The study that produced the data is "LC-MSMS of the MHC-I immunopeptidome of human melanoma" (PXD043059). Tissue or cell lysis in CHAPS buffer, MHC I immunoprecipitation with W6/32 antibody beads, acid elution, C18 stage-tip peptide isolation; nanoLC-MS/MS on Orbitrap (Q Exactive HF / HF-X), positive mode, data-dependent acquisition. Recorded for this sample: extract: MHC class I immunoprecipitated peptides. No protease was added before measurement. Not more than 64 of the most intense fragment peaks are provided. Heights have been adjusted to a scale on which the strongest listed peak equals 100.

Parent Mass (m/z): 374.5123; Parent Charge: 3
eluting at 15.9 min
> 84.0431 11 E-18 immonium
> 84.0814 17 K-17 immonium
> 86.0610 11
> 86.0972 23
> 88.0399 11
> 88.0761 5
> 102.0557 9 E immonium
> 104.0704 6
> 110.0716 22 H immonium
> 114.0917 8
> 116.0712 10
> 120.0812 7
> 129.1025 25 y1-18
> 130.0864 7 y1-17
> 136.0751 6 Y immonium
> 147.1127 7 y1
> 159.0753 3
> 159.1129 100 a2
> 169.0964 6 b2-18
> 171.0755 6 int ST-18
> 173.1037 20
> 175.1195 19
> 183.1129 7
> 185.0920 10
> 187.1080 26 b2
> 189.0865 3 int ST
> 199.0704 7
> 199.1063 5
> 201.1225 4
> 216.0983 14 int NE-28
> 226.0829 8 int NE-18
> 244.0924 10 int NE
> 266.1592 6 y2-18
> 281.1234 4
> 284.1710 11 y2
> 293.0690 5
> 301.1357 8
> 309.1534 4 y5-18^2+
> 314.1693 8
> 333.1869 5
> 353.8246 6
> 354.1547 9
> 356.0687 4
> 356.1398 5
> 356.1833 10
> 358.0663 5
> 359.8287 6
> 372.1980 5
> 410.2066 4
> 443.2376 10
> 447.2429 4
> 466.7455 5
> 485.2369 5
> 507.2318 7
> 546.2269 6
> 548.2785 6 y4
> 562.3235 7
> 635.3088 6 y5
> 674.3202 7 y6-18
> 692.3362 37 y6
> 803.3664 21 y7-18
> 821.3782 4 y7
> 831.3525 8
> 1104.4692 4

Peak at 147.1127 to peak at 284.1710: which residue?
The separation is 137.0583, consistent with histidine (H) at residue mass 137.0589.

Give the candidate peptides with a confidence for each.
#1 SVNEGSTYHK | very strong, 99%